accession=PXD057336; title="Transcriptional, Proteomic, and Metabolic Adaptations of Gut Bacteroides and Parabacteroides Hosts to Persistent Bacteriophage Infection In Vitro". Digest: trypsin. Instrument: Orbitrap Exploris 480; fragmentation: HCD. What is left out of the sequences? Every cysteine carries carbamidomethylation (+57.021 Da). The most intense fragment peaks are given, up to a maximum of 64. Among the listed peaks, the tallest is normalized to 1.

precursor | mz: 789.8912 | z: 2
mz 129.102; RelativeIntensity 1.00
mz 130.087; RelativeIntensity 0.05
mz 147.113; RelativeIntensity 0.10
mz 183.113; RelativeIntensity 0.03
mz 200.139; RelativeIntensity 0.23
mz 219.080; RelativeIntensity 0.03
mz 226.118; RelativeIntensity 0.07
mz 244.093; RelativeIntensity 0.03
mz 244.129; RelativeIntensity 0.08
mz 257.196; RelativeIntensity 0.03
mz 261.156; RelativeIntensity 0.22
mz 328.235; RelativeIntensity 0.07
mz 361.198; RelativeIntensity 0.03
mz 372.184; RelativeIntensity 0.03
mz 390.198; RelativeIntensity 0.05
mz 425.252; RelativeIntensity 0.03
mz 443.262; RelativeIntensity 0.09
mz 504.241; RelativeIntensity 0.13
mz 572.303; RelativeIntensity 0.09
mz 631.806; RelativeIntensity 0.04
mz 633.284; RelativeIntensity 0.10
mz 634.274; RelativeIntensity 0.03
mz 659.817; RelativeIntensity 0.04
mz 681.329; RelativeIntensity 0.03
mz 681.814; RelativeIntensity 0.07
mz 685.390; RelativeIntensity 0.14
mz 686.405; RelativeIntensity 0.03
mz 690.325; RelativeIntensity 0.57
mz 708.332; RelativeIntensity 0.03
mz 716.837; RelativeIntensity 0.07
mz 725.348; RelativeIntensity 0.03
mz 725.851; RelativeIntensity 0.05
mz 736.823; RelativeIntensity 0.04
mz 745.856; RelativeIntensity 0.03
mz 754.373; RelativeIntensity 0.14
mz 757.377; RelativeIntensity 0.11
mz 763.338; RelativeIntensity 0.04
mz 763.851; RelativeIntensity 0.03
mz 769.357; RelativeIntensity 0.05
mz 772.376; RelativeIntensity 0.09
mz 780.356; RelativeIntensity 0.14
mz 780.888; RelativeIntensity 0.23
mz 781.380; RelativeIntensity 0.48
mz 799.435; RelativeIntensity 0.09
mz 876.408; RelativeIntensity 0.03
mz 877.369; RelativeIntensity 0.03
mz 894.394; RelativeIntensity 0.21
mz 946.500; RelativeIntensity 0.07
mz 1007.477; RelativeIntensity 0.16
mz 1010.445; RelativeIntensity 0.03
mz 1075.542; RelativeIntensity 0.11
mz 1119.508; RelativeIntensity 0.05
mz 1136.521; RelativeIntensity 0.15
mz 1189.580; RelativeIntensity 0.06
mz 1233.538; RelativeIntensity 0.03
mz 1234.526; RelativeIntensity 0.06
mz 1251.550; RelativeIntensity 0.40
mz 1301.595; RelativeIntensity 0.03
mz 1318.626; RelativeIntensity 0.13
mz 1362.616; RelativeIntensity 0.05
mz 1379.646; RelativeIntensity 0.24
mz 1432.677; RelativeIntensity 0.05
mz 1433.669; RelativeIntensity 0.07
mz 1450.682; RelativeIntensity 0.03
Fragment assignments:
y1 147.113
y2 261.156
y3 390.198
y4 504.241
y5 633.284
y6 780.356
y7 894.394
y8 1007.477
y9 1136.521
y10 1251.550
y11 1379.646
y11²⁺ 690.325
y12²⁺ 754.373
b2 200.139
b3 328.235
b4 443.262
b5 572.303
b6 685.390
b7 799.435
b8 946.500
b9 1075.542
b10 1189.580
b11 1318.626
b11²⁺ 659.817
b12 1432.677
b12²⁺ 716.837
y1-H2O 129.102
y1-NH3 130.087
y2-NH3 244.129
y3-H2O 372.184
y7-NH3 877.369
y10-H2O 1233.538
y10-NH3 1234.526
y11-NH3 1362.616
y11-NH3²⁺ 681.814
y12-NH3²⁺ 745.856
b2-NH3 183.113
b4-H2O 425.252
b11-NH3 1301.595
b12-NH3²⁺ 708.332
p-H2O²⁺ 780.888
p-NH3²⁺ 781.380
internal EN 244.093
internal KK 257.196
b12+i 1433.669
Plausible peptides:
  AKKDELNFENENK (99%)
Precursor error: -0.4 ppm; Share of listed intensity explained: 89%; Backbone bonds with an ion: 12 of 12; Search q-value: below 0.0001; From protein: Protein RecA (recA, A0A3E4KY51); Protein positions: 2-14; Organism: Bacteroides intestinalis; Order not fixed by the main ion series: none